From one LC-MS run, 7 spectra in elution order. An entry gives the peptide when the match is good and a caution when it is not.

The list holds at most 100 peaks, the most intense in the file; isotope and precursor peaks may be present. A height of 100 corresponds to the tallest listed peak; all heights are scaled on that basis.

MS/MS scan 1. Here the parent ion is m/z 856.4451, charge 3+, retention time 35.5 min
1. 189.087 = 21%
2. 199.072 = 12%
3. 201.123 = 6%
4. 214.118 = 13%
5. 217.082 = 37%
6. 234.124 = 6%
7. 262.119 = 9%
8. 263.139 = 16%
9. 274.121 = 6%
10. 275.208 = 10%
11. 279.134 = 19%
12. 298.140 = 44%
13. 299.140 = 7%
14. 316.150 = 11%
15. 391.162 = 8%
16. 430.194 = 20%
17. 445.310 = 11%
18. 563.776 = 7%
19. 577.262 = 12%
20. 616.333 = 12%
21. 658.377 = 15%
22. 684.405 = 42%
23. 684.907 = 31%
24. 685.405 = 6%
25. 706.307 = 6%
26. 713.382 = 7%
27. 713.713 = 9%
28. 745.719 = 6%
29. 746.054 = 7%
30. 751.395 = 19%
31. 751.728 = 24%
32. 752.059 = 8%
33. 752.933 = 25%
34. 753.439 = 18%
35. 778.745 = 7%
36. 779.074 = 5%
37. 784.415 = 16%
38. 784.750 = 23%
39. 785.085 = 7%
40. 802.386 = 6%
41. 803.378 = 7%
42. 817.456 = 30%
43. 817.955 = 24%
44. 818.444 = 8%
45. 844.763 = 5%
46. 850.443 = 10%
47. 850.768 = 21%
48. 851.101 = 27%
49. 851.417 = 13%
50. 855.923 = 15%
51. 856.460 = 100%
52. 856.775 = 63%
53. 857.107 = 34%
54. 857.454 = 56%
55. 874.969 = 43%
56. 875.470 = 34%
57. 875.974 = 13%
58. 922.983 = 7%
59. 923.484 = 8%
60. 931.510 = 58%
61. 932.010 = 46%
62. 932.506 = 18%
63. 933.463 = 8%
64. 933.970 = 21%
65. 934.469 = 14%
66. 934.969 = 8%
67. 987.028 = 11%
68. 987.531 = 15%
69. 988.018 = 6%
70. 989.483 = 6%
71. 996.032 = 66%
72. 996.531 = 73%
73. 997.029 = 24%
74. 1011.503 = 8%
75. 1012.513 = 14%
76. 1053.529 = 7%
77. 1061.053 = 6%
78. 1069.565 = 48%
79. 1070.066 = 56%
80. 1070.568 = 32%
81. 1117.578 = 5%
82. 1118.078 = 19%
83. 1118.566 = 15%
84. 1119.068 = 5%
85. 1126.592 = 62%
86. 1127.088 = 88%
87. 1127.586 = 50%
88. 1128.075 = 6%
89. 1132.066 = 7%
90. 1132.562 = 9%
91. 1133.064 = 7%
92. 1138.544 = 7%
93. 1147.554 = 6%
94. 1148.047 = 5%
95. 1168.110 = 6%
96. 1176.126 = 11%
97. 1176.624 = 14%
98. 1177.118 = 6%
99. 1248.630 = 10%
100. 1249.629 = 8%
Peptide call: no confident match

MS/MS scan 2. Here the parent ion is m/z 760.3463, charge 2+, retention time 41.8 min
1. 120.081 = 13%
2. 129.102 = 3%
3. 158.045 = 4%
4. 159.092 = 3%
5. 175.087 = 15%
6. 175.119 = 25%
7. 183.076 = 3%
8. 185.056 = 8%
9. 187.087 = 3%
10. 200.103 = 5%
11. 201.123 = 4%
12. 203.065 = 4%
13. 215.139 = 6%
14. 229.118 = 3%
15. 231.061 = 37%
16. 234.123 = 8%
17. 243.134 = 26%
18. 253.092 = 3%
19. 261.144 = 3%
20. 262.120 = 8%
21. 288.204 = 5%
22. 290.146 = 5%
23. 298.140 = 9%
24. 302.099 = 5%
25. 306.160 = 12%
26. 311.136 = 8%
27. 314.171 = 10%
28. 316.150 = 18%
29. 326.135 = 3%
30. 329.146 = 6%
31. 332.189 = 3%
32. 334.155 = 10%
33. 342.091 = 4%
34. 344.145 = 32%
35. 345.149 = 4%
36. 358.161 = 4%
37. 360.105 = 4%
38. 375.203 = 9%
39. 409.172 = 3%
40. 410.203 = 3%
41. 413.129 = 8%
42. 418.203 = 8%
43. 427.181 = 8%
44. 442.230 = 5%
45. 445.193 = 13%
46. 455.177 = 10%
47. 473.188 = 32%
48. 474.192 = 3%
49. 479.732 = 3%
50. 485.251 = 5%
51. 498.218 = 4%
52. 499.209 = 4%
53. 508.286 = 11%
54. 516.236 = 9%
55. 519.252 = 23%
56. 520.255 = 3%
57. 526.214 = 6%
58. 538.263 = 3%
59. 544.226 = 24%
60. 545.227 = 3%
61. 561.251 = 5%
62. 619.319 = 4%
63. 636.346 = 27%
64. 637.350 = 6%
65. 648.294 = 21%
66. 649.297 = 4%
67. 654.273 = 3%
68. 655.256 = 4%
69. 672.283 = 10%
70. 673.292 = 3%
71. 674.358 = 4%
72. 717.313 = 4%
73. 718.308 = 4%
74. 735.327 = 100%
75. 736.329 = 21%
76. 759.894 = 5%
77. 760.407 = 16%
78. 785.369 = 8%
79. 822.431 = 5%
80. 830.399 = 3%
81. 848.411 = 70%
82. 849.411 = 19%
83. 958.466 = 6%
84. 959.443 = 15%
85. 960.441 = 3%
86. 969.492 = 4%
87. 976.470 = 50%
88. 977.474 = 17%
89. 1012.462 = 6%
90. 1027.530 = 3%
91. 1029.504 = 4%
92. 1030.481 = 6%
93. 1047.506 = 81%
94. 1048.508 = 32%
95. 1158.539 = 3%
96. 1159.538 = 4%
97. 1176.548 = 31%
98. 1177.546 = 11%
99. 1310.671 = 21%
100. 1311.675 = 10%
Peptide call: N(deam)DLEAQLSETQDR
Match confidence: 99%
Calculated monoisotopic mass: 1518.6798 Da
Mass error: -1.1 ppm
Residues the ladder does not order: N1-D2
Explained peaks:
m/z 175.119: y1
m/z 200.103: internal AQ
m/z 201.123: internal LS
m/z 203.065: a2
m/z 215.139: internal LE-CO
m/z 229.118: internal DL
m/z 231.061: b2
m/z 243.134: internal LE
m/z 290.146: y2
m/z 311.136: internal EAQ-H2O
m/z 314.171: internal LEA
m/z 316.150: a3
m/z 326.135: b3-H2O
m/z 329.146: internal EAQ
m/z 344.145: b3
m/z 345.149: b3 isotope
m/z 358.161: internal DLE
m/z 418.203: y3
m/z 442.230: internal LEAQ
m/z 445.193: a4
m/z 455.177: b4-H2O
m/z 473.188: b4
m/z 474.192: b4 isotope
m/z 479.732: y8-H2O++
m/z 519.252: y4
m/z 520.255: y4 isotope
m/z 526.214: b5-H2O
m/z 544.226: b5
m/z 545.227: b5 isotope
m/z 648.294: y5
m/z 649.297: y5 isotope
m/z 654.273: b6-H2O
m/z 655.256: b6-NH3
m/z 672.283: b6
m/z 673.292: b6 isotope
m/z 717.313: y6-H2O
m/z 735.327: y6
m/z 736.329: y6 isotope
m/z 785.369: b7
m/z 830.399: y7-H2O
m/z 848.411: y7
m/z 849.411: y7 isotope
m/z 958.466: y8-H2O
m/z 959.443: y8-NH3
m/z 960.441: y8-NH3 isotope
m/z 976.470: y8
m/z 977.474: y8 isotope
m/z 1029.504: y9-H2O
m/z 1030.481: y9-NH3
m/z 1047.506: y9
m/z 1048.508: y9 isotope
m/z 1158.539: y10-H2O
m/z 1159.538: y10-H2O isotope
m/z 1176.548: y10
m/z 1177.546: y10 isotope

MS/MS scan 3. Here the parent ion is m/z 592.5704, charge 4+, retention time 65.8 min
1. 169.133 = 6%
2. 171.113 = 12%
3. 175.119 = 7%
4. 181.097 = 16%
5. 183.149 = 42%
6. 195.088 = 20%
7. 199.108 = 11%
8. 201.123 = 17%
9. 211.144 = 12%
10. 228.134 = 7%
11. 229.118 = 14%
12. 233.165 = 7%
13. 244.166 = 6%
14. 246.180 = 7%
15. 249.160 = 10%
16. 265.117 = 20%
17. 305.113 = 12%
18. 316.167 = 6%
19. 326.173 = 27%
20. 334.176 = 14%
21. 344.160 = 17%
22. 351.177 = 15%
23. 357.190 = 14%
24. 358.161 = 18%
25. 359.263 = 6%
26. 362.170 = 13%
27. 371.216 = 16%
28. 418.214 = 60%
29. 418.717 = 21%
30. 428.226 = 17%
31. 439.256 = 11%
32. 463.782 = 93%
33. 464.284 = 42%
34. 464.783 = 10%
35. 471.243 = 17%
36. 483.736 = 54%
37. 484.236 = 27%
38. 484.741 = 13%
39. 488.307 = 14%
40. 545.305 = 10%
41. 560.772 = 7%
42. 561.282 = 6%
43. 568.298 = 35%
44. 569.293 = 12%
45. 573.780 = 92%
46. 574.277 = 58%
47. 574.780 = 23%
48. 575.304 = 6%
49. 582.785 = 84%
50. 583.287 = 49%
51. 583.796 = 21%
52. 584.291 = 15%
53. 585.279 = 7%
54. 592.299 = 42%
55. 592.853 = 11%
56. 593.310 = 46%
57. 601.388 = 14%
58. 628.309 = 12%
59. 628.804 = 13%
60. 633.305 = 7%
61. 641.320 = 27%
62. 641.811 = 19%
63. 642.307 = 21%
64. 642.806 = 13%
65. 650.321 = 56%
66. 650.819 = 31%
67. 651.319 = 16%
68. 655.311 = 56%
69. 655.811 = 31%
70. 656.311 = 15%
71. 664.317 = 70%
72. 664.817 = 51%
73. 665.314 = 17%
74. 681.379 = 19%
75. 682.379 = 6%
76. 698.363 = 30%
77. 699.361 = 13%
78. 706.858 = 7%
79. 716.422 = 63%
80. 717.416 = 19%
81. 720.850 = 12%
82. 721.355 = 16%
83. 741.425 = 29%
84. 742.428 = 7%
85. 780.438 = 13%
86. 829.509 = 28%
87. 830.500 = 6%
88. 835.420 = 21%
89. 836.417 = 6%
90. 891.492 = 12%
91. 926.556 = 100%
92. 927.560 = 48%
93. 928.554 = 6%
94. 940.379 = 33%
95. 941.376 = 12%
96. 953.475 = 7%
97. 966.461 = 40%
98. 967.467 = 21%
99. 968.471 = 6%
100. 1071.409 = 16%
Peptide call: HGGVYLAHMPTYIPIDIQ(deam)IVK selected as M+1
Match confidence: 90%
Calculated monoisotopic mass: 2365.2504 Da
Residues the ladder does not order: H1-G2, G3-V4, Y5-A7, P10-T11, V20-K21
Explained peaks:
m/z 171.113: internal PT-CO
m/z 181.097: internal PT-H2O
m/z 183.149: internal IP-CO
m/z 195.088: b2
m/z 199.108: internal PT
m/z 201.123: internal ID-CO
m/z 211.144: internal IP
m/z 229.118: internal ID
m/z 246.180: y2
m/z 265.117: internal TY
m/z 326.173: internal PID
m/z 344.160: internal PTY-H2O
m/z 351.177: b4
m/z 358.161: internal DIQ(deam)
m/z 359.263: y3
m/z 362.170: internal PTY
m/z 418.214: b8++
m/z 418.717: b8++ isotope
m/z 439.256: internal IPID
m/z 463.782: y8++
m/z 464.284: y8++ isotope
m/z 464.783: y8++ 2nd isotope
m/z 471.243: internal IDIQ(deam)
m/z 483.736: b9++
m/z 484.236: b9++ isotope
m/z 484.741: b9++ 2nd isotope
m/z 488.307: y4
m/z 568.298: internal PIDIQ(deam)
m/z 573.780: b11-H2O++
m/z 574.277: b11-H2O++ isotope
m/z 574.780: b11-H2O++ 2nd isotope
m/z 582.785: b11++
m/z 583.287: b11++ isotope
m/z 601.388: y5
m/z 655.311: b12-H2O++
m/z 655.811: b12-H2O++ isotope
m/z 656.311: b12-H2O++ 2nd isotope
m/z 664.317: b12++
m/z 664.817: b12++ isotope
m/z 665.314: b12++ 2nd isotope
m/z 681.379: internal PIDIQ(deam)I
m/z 682.379: internal PIDIQ(deam)I isotope
m/z 698.363: b7
m/z 699.361: b7 isotope
m/z 716.422: y6
m/z 720.850: b13++
m/z 721.355: b13++ isotope
m/z 829.509: y7
m/z 835.420: b8
m/z 836.417: b8 isotope
m/z 926.556: y8
m/z 927.560: y8 isotope
m/z 966.461: b9
m/z 967.467: b9 isotope
m/z 968.471: b9 2nd isotope

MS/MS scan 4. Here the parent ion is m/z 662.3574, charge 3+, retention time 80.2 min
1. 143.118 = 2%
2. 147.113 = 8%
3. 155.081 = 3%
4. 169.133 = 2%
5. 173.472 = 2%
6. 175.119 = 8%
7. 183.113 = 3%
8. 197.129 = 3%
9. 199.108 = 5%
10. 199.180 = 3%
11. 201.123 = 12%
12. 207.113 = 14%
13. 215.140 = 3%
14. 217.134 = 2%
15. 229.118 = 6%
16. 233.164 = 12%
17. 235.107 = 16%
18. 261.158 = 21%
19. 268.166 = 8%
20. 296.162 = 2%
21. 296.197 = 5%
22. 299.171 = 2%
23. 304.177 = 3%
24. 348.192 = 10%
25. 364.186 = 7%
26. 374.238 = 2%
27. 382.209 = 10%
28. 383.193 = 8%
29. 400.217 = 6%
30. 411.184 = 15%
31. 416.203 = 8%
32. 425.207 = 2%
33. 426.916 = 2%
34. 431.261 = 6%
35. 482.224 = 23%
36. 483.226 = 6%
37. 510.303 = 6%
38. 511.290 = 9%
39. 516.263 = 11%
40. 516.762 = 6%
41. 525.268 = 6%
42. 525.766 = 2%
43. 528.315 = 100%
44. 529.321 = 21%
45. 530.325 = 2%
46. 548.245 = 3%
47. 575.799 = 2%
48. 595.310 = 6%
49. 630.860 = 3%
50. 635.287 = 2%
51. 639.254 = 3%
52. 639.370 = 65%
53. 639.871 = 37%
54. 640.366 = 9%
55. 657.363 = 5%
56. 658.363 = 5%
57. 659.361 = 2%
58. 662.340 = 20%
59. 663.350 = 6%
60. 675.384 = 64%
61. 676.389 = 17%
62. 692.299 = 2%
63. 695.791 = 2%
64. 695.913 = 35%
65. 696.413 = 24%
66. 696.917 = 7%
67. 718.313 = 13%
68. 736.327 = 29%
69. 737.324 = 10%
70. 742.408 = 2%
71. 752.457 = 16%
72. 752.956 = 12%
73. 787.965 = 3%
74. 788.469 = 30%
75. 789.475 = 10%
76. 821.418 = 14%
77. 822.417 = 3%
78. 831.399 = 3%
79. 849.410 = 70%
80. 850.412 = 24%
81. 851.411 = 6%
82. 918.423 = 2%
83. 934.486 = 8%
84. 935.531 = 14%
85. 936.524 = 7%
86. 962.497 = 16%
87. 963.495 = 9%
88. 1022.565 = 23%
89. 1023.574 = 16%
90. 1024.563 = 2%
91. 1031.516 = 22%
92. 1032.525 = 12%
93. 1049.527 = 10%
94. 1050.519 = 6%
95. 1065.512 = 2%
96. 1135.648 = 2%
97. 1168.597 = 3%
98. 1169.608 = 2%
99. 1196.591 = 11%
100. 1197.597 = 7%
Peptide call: FREDSTLISFLFPGLNK selected as M+1
Match confidence: 99%
Calculated monoisotopic mass: 1983.0466 Da
Residues the ladder does not order: F1-R2, E3-D4
Explained peaks:
m/z 147.113: y1
m/z 155.081: internal PG
m/z 183.113: internal IS-H2O
m/z 197.129: internal TL-H2O
m/z 201.123: internal IS
m/z 207.113: internal SF-CO
m/z 215.140: internal TL
m/z 235.107: internal SF
m/z 261.158: y2
m/z 268.166: internal PGL
m/z 304.177: b2
m/z 348.192: internal ISF
m/z 374.238: y3
m/z 382.209: internal PGLN
m/z 416.203: b7-H2O++
m/z 425.207: b7++
m/z 431.261: y4
m/z 511.290: y5-NH3
m/z 516.263: b9-H2O++
m/z 516.762: b9-H2O++ isotope
m/z 525.268: b9++
m/z 525.766: b9++ isotope
m/z 528.315: y5
m/z 529.321: y5 isotope
m/z 530.325: y5 2nd isotope
m/z 548.245: b4
m/z 635.287: b5
m/z 658.363: y6-NH3
m/z 659.361: y6-NH3 isotope
m/z 675.384: y6
m/z 676.389: y6 isotope
m/z 718.313: b6-H2O
m/z 736.327: b6
m/z 737.324: b6 isotope
m/z 788.469: y7
m/z 789.475: y7 isotope
m/z 821.418: a7
m/z 822.417: a7 isotope
m/z 831.399: b7-H2O
m/z 849.410: b7
m/z 850.412: b7 isotope
m/z 851.411: b7 2nd isotope
m/z 935.531: y8
m/z 962.497: b8
m/z 963.495: b8 isotope
m/z 1022.565: y9
m/z 1023.574: y9 isotope
m/z 1031.516: b9-H2O
m/z 1032.525: b9-H2O isotope
m/z 1049.527: b9
m/z 1135.648: y10
m/z 1168.597: a10
m/z 1169.608: a10 isotope
m/z 1196.591: b10
m/z 1197.597: b10 isotope

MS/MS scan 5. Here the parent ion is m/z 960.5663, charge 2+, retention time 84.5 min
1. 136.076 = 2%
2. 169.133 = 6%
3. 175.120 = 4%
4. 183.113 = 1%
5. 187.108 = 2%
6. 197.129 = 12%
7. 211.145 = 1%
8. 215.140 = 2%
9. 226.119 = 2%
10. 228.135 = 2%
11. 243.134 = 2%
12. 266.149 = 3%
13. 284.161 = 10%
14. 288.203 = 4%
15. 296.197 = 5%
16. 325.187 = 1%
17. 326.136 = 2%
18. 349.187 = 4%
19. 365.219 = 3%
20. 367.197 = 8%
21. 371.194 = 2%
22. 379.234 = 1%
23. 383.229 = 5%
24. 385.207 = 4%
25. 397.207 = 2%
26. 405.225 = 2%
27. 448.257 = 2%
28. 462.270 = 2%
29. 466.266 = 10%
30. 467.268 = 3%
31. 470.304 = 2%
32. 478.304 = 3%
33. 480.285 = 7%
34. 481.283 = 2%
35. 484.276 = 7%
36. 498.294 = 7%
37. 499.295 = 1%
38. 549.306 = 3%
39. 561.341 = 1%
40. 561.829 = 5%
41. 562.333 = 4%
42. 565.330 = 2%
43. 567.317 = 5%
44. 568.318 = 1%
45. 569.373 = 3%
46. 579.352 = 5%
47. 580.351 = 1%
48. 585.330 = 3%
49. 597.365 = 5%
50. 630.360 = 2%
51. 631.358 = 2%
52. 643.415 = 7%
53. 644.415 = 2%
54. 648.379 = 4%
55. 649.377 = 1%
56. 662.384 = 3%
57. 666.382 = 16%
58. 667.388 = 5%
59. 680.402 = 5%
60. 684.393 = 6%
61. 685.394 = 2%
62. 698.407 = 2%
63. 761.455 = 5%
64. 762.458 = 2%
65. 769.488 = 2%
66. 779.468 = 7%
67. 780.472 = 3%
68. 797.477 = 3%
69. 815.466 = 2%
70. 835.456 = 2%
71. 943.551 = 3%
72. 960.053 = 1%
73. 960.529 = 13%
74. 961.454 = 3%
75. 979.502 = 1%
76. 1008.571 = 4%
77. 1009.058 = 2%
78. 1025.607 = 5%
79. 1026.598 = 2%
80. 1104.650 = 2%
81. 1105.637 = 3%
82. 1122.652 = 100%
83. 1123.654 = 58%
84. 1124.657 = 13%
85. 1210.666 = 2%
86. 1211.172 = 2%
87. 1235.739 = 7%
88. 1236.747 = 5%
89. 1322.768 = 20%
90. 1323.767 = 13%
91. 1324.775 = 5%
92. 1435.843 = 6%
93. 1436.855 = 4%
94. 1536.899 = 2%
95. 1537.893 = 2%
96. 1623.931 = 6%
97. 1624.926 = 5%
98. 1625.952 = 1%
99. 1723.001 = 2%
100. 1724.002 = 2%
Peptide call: VPVSTISIPPLGDILELR selected as M+1
Match confidence: 99%
Calculated monoisotopic mass: 1918.1139 Da
Residues the ladder does not order: V1-P2, P10-L11, G12-D13, I14-E16
Explained peaks:
m/z 169.133: a2
m/z 175.120: y1
m/z 187.108: internal VS
m/z 197.129: b2
m/z 211.145: internal IP
m/z 215.140: internal TI
m/z 243.134: internal LE
m/z 266.149: internal PVS-H2O
m/z 284.161: internal PVS
m/z 288.203: y2
m/z 296.197: b3
m/z 365.219: b4-H2O
m/z 383.229: b4
m/z 385.207: internal PVST
m/z 466.266: b5-H2O
m/z 467.268: b5-H2O isotope
m/z 484.276: b5
m/z 498.294: internal PVSTI
m/z 499.295: internal PVSTI isotope
m/z 561.829: y10++
m/z 562.333: y10++ isotope
m/z 579.352: b6-H2O
m/z 580.351: b6-H2O isotope
m/z 597.365: b6
m/z 643.415: y5
m/z 644.415: y5 isotope
m/z 666.382: b7-H2O
m/z 667.388: b7-H2O isotope
m/z 684.393: b7
m/z 685.394: b7 isotope
m/z 769.488: a8
m/z 779.468: b8-H2O
m/z 780.472: b8-H2O isotope
m/z 797.477: b8
m/z 815.466: y7
m/z 1008.571: y9-NH3
m/z 1025.607: y9
m/z 1122.652: y10
m/z 1123.654: y10 isotope
m/z 1124.657: y10 2nd isotope
m/z 1235.739: y11
m/z 1236.747: y11 isotope
m/z 1322.768: y12
m/z 1323.767: y12 isotope
m/z 1324.775: y12 2nd isotope
m/z 1435.843: y13
m/z 1436.855: y13 isotope
m/z 1536.899: y14
m/z 1537.893: y14 isotope
m/z 1623.931: y15
m/z 1624.926: y15 isotope
m/z 1723.001: y16
m/z 1724.002: y16 isotope

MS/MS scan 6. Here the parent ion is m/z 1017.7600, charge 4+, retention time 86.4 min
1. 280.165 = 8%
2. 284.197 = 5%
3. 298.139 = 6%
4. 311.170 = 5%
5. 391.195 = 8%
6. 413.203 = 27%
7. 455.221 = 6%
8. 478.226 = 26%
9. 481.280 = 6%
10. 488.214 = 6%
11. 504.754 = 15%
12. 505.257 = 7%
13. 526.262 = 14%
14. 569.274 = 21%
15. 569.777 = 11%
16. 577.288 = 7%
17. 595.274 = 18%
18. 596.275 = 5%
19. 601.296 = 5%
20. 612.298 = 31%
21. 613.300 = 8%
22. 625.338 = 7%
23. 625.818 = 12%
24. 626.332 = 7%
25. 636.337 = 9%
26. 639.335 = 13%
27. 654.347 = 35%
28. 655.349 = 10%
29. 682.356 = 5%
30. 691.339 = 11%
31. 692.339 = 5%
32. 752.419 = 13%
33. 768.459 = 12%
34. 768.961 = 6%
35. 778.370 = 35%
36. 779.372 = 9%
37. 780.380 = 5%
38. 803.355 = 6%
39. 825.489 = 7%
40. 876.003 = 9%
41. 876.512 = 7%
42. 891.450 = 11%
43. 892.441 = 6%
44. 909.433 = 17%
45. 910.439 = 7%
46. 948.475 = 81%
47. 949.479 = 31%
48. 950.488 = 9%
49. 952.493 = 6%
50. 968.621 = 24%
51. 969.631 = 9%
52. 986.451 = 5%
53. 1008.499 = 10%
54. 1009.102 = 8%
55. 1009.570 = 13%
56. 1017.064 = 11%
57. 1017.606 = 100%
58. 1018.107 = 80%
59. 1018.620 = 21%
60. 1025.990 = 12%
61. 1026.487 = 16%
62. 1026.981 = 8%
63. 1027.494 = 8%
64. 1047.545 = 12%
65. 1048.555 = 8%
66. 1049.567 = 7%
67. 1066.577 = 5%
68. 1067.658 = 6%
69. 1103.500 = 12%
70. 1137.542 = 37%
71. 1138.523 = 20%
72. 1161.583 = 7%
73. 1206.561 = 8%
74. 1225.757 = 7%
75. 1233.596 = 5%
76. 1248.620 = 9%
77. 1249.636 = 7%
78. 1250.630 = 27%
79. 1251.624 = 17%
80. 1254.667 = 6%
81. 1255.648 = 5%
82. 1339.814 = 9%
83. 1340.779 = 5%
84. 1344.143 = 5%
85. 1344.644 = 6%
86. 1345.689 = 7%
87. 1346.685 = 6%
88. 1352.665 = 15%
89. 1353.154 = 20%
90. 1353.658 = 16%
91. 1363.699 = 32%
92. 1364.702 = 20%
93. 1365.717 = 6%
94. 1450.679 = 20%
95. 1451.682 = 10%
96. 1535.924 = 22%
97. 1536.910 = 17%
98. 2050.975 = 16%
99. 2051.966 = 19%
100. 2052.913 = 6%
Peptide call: TGPENIPAEVELLPTVDLQPFENLSDSNVGLSNVSSER selected as M+1
Match confidence: 98%
Calculated monoisotopic mass: 4066.0019 Da
Residues the ladder does not order: T1-I6, P7-E9, P14-Q19, P20-L24, S25-D26, S36-R38
Explained peaks:
m/z 298.139: internal PAE
m/z 391.195: y3
m/z 413.203: internal PTVD
m/z 478.226: y4
m/z 488.214: internal PFEN
m/z 577.288: y5
m/z 595.274: b6-NH3
m/z 596.275: b6-NH3 isotope
m/z 601.296: internal PFENL
m/z 612.298: b6
m/z 613.300: b6 isotope
m/z 639.335: internal PAEVEL
m/z 654.347: internal PTVDLQ
m/z 655.349: internal PTVDLQ isotope
m/z 691.339: y6
m/z 692.339: y6 isotope
m/z 778.370: y7
m/z 779.372: y7 isotope
m/z 780.380: y7 2nd isotope
m/z 891.450: y8
m/z 909.433: b9
m/z 910.439: b9 isotope
m/z 948.475: y9
m/z 949.479: y9 isotope
m/z 950.488: y9 2nd isotope
m/z 1008.499: b10
m/z 1025.990: y19++
m/z 1026.487: y19++ isotope
m/z 1026.981: y19++ 2nd isotope
m/z 1047.545: y10
m/z 1048.555: y10 isotope
m/z 1049.567: y10 2nd isotope
m/z 1137.542: b11
m/z 1161.583: y11
m/z 1233.596: b12-NH3
m/z 1248.620: y12
m/z 1250.630: b12
m/z 1251.624: b12 isotope
m/z 1344.143: y25-NH3++
m/z 1344.644: y25-NH3++ isotope
m/z 1345.689: b13-H2O
m/z 1346.685: b13-H2O isotope
m/z 1352.665: y25++
m/z 1363.699: b13
m/z 1364.702: b13 isotope
m/z 1365.717: b13 2nd isotope
m/z 1450.679: y14
m/z 1451.682: y14 isotope
m/z 2050.975: y19
m/z 2051.966: y19 isotope

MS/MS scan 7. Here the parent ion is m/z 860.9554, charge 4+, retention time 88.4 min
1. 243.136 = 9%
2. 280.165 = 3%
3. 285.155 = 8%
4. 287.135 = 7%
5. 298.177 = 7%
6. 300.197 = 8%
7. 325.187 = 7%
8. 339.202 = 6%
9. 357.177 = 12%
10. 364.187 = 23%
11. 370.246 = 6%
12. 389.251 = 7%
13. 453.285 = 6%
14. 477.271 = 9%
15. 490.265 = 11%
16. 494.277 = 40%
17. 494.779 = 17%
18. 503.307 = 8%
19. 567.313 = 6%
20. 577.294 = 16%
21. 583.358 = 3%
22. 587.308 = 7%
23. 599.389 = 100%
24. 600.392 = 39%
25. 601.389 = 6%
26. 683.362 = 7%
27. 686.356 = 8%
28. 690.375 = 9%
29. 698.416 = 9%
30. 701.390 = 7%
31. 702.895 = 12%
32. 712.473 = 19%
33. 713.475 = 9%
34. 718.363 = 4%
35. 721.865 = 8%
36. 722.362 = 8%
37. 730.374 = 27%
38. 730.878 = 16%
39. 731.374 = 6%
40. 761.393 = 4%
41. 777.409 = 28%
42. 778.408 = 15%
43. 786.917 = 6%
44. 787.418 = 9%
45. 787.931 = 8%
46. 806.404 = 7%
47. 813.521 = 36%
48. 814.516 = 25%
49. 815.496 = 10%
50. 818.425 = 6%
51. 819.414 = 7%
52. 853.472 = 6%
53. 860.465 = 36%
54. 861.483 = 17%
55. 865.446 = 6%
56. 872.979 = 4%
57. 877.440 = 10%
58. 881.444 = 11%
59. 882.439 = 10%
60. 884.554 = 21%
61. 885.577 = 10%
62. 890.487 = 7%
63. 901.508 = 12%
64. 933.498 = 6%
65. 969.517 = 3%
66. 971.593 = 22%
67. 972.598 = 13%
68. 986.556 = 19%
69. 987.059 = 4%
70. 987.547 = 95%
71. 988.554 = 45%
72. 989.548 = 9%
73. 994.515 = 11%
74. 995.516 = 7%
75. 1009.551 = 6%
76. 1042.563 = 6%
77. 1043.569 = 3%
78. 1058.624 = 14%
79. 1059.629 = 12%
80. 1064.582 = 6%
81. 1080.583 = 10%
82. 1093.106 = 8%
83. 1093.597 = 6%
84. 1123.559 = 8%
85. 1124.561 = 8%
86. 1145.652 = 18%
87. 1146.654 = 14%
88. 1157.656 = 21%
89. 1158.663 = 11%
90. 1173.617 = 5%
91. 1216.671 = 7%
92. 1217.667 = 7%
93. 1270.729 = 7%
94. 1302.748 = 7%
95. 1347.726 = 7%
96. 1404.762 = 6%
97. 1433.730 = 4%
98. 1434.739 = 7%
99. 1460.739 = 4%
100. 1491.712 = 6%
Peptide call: KNPITFINNMSQAIITAFGC(cam)ASSSATLPLTIR selected as M+3
Match confidence: 99%
Calculated monoisotopic mass: 3436.7847 Da
Residues the ladder does not order: K1-I4, T5-F6, I7-N9, S11-A13, I15-F18, G19-C20, P28-L29, T30-R32
Explained peaks:
m/z 287.135: internal SQA
m/z 300.197: y5++
m/z 325.187: internal NPI
m/z 389.251: y3
m/z 453.285: b4
m/z 587.308: b10++
m/z 599.389: y5
m/z 600.392: y5 isotope
m/z 701.390: b6
m/z 712.473: y6
m/z 713.475: y6 isotope
m/z 721.865: b13-NH3++
m/z 722.362: b13-NH3++ isotope
m/z 730.374: b13++
m/z 730.878: b13++ isotope
m/z 731.374: b13++ 2nd isotope
m/z 786.917: b14++
m/z 787.418: b14++ isotope
m/z 813.521: y7
m/z 884.554: y8
m/z 933.498: y18++
m/z 971.593: y9
m/z 972.598: y9 isotope
m/z 994.515: b18-NH3++
m/z 1042.563: b9
m/z 1043.569: b9 isotope
m/z 1058.624: y10
m/z 1059.629: y10 isotope
m/z 1080.583: y21-H2O++
m/z 1145.652: y11
m/z 1146.654: y11 isotope
m/z 1173.617: b10
m/z 1216.671: y12
m/z 1217.667: y12 isotope
m/z 1433.730: y14
m/z 1434.739: y14 isotope

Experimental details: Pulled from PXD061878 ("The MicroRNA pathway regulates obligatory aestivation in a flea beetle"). The sample was taken from Psylliodes chrysocephalus. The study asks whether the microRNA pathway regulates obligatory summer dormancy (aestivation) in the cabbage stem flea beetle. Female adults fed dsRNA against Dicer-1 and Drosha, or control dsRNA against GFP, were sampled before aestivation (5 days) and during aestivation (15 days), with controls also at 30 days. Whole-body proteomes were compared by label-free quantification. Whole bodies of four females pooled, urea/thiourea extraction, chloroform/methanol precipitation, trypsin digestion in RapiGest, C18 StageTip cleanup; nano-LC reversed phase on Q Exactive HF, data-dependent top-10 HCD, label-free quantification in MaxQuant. Sample details: material: whole body, adult females (pool of 4). The peptides result from digestion with trypsin. For these spectra the fragmentation method was HCD.